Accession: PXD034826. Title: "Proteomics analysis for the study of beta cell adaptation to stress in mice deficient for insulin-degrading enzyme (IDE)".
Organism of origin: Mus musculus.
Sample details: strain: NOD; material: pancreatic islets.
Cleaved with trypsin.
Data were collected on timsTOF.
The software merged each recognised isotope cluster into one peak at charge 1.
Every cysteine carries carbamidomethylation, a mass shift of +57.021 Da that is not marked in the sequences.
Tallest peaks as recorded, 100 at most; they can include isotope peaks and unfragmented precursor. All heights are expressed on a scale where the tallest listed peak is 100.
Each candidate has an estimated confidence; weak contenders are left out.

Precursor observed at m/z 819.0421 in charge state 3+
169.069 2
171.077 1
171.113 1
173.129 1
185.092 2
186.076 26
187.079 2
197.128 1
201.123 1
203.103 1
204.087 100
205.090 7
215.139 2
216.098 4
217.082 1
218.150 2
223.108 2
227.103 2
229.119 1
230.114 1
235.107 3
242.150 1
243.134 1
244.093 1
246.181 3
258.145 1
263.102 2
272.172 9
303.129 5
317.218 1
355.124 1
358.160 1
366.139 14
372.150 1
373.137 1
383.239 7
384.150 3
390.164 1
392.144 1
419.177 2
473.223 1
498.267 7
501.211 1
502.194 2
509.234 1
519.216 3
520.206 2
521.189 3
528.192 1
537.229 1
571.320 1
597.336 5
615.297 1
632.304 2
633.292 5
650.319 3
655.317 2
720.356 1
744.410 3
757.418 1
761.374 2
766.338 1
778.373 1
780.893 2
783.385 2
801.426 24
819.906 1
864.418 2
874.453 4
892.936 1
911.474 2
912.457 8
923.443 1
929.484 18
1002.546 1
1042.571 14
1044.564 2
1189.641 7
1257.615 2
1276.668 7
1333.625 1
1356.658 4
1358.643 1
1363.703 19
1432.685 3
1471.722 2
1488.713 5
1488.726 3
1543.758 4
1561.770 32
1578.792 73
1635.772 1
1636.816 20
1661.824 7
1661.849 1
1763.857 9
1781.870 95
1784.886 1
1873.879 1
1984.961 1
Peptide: TNSSFIQGFVDHVK, glycosylated (about 876 Da of glycan, composition uncertain) (confidence 0.90)
Marked peaks: HexNAc-H2O (186.076) | HexNAc-H2O isotope (187.079) | HexNAc (204.087) | HexNAc isotope (205.090) | b2 (216.098) | SF internal (235.107) | IQ internal (242.150) | y2 (246.181) | b3 (303.129) | HexHexNAc (366.139) | b4-H2O (372.150) | b4-NH3 (373.137) | y3 (383.239) | b4 (390.164) | y4 (498.267) | a5 (509.234) | b5-H2O (519.216) | b5-NH3 (520.206) | b5 (537.229) | y5 (597.336) | b6-H2O (632.304) | b6-NH3 (633.292) | b6 (650.319) | y6 (744.410) | b7 (778.373) | y7 (801.426) | y8-H2O (911.474) | y8-NH3 (912.457) | y8 (929.484) | y9 (1042.571) | y10 (1189.641) | y11 (1276.668) | b12 (1333.625) | y12 (1363.703) | b13 (1432.685) | Y0 (1578.792) | Y1 (1781.870) | Y2 (1984.961)